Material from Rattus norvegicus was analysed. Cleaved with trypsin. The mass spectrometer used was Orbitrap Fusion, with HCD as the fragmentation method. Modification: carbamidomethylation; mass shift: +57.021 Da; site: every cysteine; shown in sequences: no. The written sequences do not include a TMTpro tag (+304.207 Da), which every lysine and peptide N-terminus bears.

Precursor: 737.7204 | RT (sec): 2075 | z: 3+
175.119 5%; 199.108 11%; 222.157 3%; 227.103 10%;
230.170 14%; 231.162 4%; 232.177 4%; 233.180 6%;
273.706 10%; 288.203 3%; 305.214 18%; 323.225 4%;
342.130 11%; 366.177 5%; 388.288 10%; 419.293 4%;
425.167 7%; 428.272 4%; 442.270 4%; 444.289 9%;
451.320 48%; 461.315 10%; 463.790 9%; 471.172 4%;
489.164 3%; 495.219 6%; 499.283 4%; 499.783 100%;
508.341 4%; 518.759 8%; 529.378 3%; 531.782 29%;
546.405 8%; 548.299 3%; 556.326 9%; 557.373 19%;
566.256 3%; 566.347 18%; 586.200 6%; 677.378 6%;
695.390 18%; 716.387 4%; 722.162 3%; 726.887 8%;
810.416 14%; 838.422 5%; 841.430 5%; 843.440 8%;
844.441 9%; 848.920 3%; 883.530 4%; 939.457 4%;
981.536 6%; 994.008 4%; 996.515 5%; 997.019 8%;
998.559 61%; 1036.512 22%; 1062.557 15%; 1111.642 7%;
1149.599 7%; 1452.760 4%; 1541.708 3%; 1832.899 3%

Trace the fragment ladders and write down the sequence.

Taking the precursor at m/z 737.7204 with its charge of 3+, we get a neutral mass of 2210.139 Da.

Starting from water plus a proton (19.018), the y series reads from the C-terminus:
y1 451.320: +432.302 = K(+304.21)
y2 566.347: +115.027 = D
y3 695.390: +129.043 = E
y4 810.416: +115.026 = D
y5 939.457: +129.041 = E
y6 1036.512: +97.055 = P
y7 1149.599: +113.087 = L/I
Spacing between the final y ion and MH+: 1061.55 = an unresolved gap

b ions read from the N-terminal end; the starting point is a proton (1.007):
b1 461.315: +460.308 = R with the terminal +304.21
b ion 1062.557: +601.242 = an unresolved gap

Reading, N- to C-terminus: R[601.242]LPEDEDK (unresolved stretches are given as masses). Leu and Ile weigh the same, so both are written L.

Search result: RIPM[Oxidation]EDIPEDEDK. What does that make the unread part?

601.242: IPM[Oxidation]ED, 601.242 by calculation
Whole peptide: calculated 2210.139 Da, measured 2210.139.

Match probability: 0.99
Assigned peaks:
- y1+, 451.320
- y2+, 566.347
- y3+, 695.390
- y4+, 810.416
- y5+, 939.457
- y6+, 1036.512
- y6++, 518.759
- y7+, 1149.599
- b1+, 461.315
- b1++, 231.162
- b6+, 1062.557
- b6++, 531.782
- y3-H2O+, 677.378
- b2-NH3+, 557.373
- b5-CH4SO+, 883.530
- b6-CH4SO+, 998.559
- b7-CH4SO+, 1111.642
- b10-CH4SO+, 1452.760
- a2+, 546.405
- precursor-CH4SO+++, 716.387
- int. PED, 342.130
- int. PEDE, 471.172
- int. PM[Oxidation]ED, 489.164
- int. PEDED, 586.200
- intact tag, 305.214